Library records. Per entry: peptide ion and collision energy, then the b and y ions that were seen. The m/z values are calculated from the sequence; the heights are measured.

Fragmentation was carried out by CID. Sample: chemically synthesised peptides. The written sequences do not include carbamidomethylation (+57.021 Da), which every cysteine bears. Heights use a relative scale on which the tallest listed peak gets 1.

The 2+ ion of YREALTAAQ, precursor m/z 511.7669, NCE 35
147.076  0.05 <y1>
218.114  0.12 <y2>
289.151  0.09 <y3>
320.172  0.02 <b2>
367.695  0.02 <b6^2>
390.198  0.18 <y4>
430.235  0.37 <y8^2>
438.732  1.00 <b8^2>
449.214  0.02 <b3>
503.282  0.75 <y5>
520.251  0.03 <b4>
574.320  0.01 <y6>
633.336  0.21 <b5>
703.362  0.02 <y7>
734.383  0.16 <b6>
805.420  0.26 <b7>
859.463  0.01 <y8>
876.457  0.67 <b8>

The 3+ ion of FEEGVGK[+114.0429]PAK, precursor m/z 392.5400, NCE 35
147.113  0.07 <y1>
158.105  0.02 <y3^2>
218.150  0.03 <y2>
277.118  0.32 <b2>
279.174  0.10 <y4^2>
307.685  0.47 <y5^2>
315.203  1.00 <y3>
357.219  0.04 <y6^2>
385.730  0.08 <y7^2>
406.161  0.04 <b3>
431.209  0.08 <b7^2>
450.251  0.18 <y8^2>
463.182  0.17 <b4>
479.735  0.02 <b8^2>
515.254  0.13 <b9^2>
557.341  0.05 <y4>
562.251  0.16 <b5>
614.362  0.25 <y5>
619.272  0.02 <b6>
770.452  0.01 <y7>

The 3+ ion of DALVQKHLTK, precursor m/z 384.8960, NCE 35
147.113  0.02 <y1>
187.071  0.20 <b2>
248.160  0.02 <y2>
249.655  0.02 <y4^2>
300.155  0.07 <b3>
313.703  0.01 <y5^2>
361.245  0.05 <y3>
377.732  0.06 <y6^2>
396.722  0.02 <b7^2>
399.224  0.01 <b4>
427.266  0.53 <y7^2>
453.264  0.02 <b8^2>
483.808  1.00 <y8^2>
498.303  0.07 <y4>
503.788  0.03 <b9^2>
519.327  0.07 <y9^2>
626.398  0.04 <y5>
754.457  0.03 <y6>

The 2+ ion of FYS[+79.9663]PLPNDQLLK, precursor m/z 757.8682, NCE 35
260.197  0.02 <y2>
311.139  0.09 <b2>
373.281  0.02 <y3>
414.235  0.09 <y7^2>
470.777  0.03 <y8^2>
478.137  0.27 <b3>
501.340  0.09 <y4>
519.303  0.03 <y9^2>
575.190  0.01 <b4>
602.802  0.13 <y10^2>
616.366  0.06 <y5>
684.334  0.05 <y11^2>
688.274  0.19 <b5>
730.409  0.19 <y6>
827.462  1.00 <y7>
940.546  0.05 <y8>
1014.397  0.06 <b8>
1037.599  0.51 <y9>
1142.455  0.01 <b9>
1204.597  0.12 <y10>
1255.539  0.01 <b10>
1368.624  0.04 <b11>

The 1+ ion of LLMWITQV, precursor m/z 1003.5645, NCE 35
347.193  0.06 <y3>
358.216  0.05 <b3>
460.277  0.04 <y4>
544.295  0.37 <b4>
646.356  0.20 <y5>
657.379  0.63 <b5>
758.427  0.27 <b6>
777.396  0.15 <y6>
886.486  1.00 <b7>

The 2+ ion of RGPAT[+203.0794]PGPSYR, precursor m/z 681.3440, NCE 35
214.130  0.03 <b2>
338.182  0.08 <y2>
382.220  0.06 <b4>
425.214  0.02 <y3>
469.241  0.02 <b8^2>
522.267  0.09 <y4>
526.256  0.02 <y8^2>
579.289  0.25 <y5>
594.288  0.04 <b10^2>
603.293  0.02 <y10^2>
676.341  0.31 <y6>
686.347  0.01 <b5>
840.421  0.10 <b7>
937.474  0.01 <b8>
980.468  0.07 <y7>
1024.506  0.08 <b9>
1051.505  0.01 <y8>
1148.558  0.28 <y9>
1187.569  0.50 <b10>
1205.580  1.00 <y10>

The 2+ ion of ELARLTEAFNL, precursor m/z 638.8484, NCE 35
243.134  0.13 <b2>
246.145  0.10 <y2>
314.171  0.03 <b3>
342.706  0.07 <b6^2>
393.213  0.08 <y3>
442.745  0.07 <b8^2>
464.250  0.08 <y4>
470.272  0.02 <b4>
482.267  0.03 <y8^2>
516.280  0.32 <b9^2>
517.785  0.33 <y9^2>
573.301  1.00 <b10^2>
574.327  0.32 <y10^2>
583.356  0.13 <b5>
593.293  0.17 <y5>
684.404  0.08 <b6>
694.341  0.05 <y6>
807.425  0.07 <y7>
813.446  0.13 <b7>
884.484  0.17 <b8>
963.526  0.02 <y8>
1031.552  0.32 <b9>
1034.563  0.18 <y9>
1145.595  0.05 <b10>
1147.647  0.03 <y10>

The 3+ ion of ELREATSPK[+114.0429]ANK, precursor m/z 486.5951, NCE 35
147.113  0.01 <y1>
243.134  0.05 <b2>
261.156  0.06 <y2>
300.161  0.01 <b5^2>
332.193  0.08 <y3>
336.195  1.00 <y5^2>
350.685  0.02 <b6^2>
379.711  0.32 <y6^2>
394.201  0.04 <b7^2>
399.235  0.02 <b3>
430.235  0.06 <y7^2>
442.727  0.16 <b8^2>
465.754  0.24 <y8^2>
528.278  0.04 <b4>
530.275  0.02 <y9^2>
563.796  0.04 <b9^2>
574.331  0.08 <y4>
599.315  0.13 <b5>
608.326  0.06 <y10^2>
656.336  0.09 <b11^2>
664.868  0.06 <y11^2>
671.383  0.48 <y5>
700.362  0.12 <b6>
758.416  0.09 <y6>
787.394  0.22 <b7>
859.463  0.01 <y7>